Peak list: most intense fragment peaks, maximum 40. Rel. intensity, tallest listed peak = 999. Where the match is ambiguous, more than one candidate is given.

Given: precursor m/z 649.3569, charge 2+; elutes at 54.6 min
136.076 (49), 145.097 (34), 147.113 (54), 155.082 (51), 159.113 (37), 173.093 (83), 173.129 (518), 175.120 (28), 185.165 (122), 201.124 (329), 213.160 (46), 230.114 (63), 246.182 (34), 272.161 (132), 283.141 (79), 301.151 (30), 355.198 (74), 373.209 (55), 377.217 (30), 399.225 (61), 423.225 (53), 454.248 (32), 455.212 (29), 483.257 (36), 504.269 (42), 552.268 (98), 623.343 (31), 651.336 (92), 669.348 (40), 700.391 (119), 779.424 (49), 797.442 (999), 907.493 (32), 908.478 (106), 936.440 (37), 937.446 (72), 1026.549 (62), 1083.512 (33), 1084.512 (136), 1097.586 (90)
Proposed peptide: SIATQPPVEEVK 99%
Formula: C57H96N14O20 | Theoretical neutral mass: 1296.6925 Da | Error: +5.2 ppm | Explained intensity: 84% | Backbone bonds with an ion: 8 of 11 | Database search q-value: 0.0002 | Protein: Putative cuticle protein (BmorCPH3, C0H6F9) | Location: 159-170 | Neutral mass: 1296.699 Da
Explained peaks: AT-CO internal at 145.10; y1 at 147.11; AT-H2O internal at 155.08; AT internal at 173.09; a2 at 173.13; b2 at 201.12; TQ internal at 230.11; y2 at 246.18; b3 at 272.16; ATQ-H2O internal at 283.14; ATQ internal at 301.15; b4-H2O at 355.20; b4 at 373.21; y7++ at 399.23; PPVE internal at 423.23; y8-H2O++ at 454.25; PVEE internal at 455.21; b5-H2O at 483.26; y4 at 504.27; PPVEE internal at 552.27; PPVEEV internal at 651.34; y6 at 700.39; y7-H2O at 779.42; y7 at 797.44; y8-H2O at 907.49; y8-NH3 at 908.48; y9 at 1026.55; y10 at 1097.59

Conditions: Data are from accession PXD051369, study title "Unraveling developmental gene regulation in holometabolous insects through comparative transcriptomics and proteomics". Sample: Bombyx mori. Experimental condition: material: whole animal; time: pupa, day 3 post-pupation; stage: pupa. Enzyme used for proteolysis: trypsin. Instrument and fragmentation method: Orbitrap Exploris 480, HCD.